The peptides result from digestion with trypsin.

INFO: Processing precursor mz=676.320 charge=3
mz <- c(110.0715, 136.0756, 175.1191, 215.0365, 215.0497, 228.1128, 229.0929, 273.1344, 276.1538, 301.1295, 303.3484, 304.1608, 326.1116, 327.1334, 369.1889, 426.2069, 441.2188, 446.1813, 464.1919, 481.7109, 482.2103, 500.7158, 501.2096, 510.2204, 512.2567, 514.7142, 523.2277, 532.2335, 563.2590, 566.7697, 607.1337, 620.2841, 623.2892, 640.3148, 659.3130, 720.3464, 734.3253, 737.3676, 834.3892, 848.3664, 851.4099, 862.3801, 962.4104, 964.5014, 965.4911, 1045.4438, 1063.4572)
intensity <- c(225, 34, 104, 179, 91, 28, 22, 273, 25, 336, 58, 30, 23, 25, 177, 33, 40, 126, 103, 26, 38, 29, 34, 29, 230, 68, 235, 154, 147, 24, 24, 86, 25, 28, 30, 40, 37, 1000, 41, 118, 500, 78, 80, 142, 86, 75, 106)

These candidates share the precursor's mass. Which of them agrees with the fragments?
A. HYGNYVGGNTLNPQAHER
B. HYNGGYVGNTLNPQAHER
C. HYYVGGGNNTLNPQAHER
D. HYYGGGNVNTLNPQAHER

Candidate C: HYYVGGGNNTLNPQAHER.

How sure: 99%
Identified fragments: 175.12 -> y1 | 304.16 -> y2 | 441.22 -> y3 | 512.26 -> y4 | 640.31 -> y5 | 737.37 -> y6 | 369.19 -> y6^2+ | 851.41 -> y7 | 426.21 -> y7^2+ | 964.50 -> y8 | 301.13 -> b2 | 464.19 -> b3 | 563.26 -> b4 | 620.28 -> b5 | 734.33 -> b7 | 848.37 -> b8 | 962.41 -> b9 | 481.71 -> b9^2+ | 1063.46 -> b10 | 532.23 -> b10^2+ | 623.29 -> y5-NH3 | 720.35 -> y6-NH3 | 834.39 -> y7-NH3 | 446.18 -> b3-H2O | 1045.44 -> b10-H2O | 523.23 -> b10-H2O^2+ | 273.13 -> a2 | 229.09 -> internal NN | 327.13 -> internal YY | 110.07 -> Imm-H | 136.08 -> Imm-Y